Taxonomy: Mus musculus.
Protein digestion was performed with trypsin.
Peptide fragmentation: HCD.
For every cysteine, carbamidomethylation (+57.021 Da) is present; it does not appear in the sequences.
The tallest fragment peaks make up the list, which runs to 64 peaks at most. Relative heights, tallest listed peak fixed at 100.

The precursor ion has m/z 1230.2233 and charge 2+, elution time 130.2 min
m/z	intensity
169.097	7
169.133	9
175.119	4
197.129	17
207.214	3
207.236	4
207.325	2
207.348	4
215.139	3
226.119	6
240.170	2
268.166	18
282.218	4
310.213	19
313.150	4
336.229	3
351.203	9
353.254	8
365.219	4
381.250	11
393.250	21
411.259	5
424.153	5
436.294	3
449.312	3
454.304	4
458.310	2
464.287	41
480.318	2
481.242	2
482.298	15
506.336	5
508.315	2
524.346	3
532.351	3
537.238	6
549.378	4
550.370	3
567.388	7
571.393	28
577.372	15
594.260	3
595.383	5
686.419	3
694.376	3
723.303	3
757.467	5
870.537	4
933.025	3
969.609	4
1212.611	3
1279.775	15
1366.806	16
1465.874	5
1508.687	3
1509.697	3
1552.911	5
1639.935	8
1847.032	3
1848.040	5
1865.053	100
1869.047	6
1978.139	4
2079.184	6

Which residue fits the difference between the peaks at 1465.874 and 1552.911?
The gap equals 87.037 and corresponds to serine (S), which has a residue mass of 87.032.

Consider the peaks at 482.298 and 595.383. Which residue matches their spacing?
The match is leucine or isoleucine (L/I): gap 113.085, residue mass 113.084.

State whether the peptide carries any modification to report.
No modifications to list.

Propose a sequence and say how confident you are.
APVITIPQSSVSPNVVIADLGLIR, 99%

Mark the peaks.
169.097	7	b2
169.133	9	PV-CO internal
175.119	4	y1
197.129	17	PV internal
207.214	3	none
207.236	4	none
207.325	2	none
207.348	4	none
215.139	3	IT internal
226.119	6	PQ internal
240.170	2	a3
268.166	18	b3
282.218	4	none
310.213	19	PVI internal
313.150	4	PQS internal
336.229	3	none
351.203	9	none
353.254	8	a4
365.219	4	none
381.250	11	b4
393.250	21	none
411.259	5	PVIT internal
424.153	5	none
436.294	3	none
449.312	3	none
454.304	4	a5
458.310	2	y4
464.287	41	b5-H2O
480.318	2	none
481.242	2	none
482.298	15	b5
506.336	5	none
508.315	2	none
524.346	3	PVITI internal
532.351	3	none
537.238	6	none
549.378	4	none
550.370	3	none
567.388	7	a6
571.393	28	y5
577.372	15	b6-H2O
594.260	3	none
595.383	5	b6
686.419	3	y6
694.376	3	none
723.303	3	none
757.467	5	none
870.537	4	y8
933.025	3	y18²⁺
969.609	4	y9
1212.611	3	none
1279.775	15	y12
1366.806	16	y13
1465.874	5	y14
1508.687	3	none
1509.697	3	none
1552.911	5	y15
1639.935	8	y16
1847.032	3	y18-H2O
1848.040	5	y18-NH3
1865.053	100	y18
1869.047	6	none
1978.139	4	y19
2079.184	6	y20

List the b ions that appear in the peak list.
b2, b3, b4, b5 and b6.